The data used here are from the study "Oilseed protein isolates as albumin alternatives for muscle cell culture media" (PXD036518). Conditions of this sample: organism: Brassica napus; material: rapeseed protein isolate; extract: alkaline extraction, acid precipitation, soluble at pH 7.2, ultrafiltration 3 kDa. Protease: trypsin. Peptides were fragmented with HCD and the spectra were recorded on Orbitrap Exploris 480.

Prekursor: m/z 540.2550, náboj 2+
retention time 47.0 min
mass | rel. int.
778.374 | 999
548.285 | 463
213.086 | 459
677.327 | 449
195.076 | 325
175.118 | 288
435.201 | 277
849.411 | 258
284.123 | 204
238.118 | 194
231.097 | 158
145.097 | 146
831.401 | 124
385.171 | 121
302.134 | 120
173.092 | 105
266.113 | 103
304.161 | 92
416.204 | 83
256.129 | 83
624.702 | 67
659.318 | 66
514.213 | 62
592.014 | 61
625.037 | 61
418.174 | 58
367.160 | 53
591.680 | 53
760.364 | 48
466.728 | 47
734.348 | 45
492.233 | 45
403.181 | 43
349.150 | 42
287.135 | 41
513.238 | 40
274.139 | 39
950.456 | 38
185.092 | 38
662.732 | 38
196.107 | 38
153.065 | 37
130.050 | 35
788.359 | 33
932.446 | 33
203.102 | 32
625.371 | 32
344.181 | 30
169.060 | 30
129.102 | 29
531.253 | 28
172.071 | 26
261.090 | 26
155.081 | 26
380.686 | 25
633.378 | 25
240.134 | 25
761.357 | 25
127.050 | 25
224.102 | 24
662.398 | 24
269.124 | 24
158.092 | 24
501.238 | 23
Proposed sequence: [+42.0106]-STATEIMER
Assignment confidence: confident, 99%
Formula: C43H74N12O18S
Monoisotopic mass: 1078.4965 Da
Precursor error: -1.0 ppm
Backbone bonds with an ion: 8 of 8
Observed mass: 1078.495 Da
What each peak is: 130.050 (b1), 145.097 (internal-TA-CO), 155.081 (internal-TA-H2O), 158.092 (y1-NH3), 173.092 (internal-TA), 175.118 (y1), 203.102 (a2), 213.086 (b2-H2O), 231.097 (b2), 261.090 (internal-ME), 274.139 (a3), 284.123 (b3-H2O), 287.135 (y2-NH3), 302.134 (b3), 304.161 (y2), 344.181 (internal-TEI), 380.686 (y6-H2O^2), 385.171 (b4-H2O), 403.181 (b4), 416.204 (y7-H2O^2), 418.174 (y3-NH3), 435.201 (y3), 466.728 (y8-H2O^2), 514.213 (b5-H2O), 531.253 (prec-H2O^2), 548.285 (y4), 659.318 (y5-H2O), 677.327 (y5), 760.364 (y6-H2O), 778.374 (y6), 831.401 (y7-H2O), 849.411 (y7), 932.446 (y8-H2O), 950.456 (y8)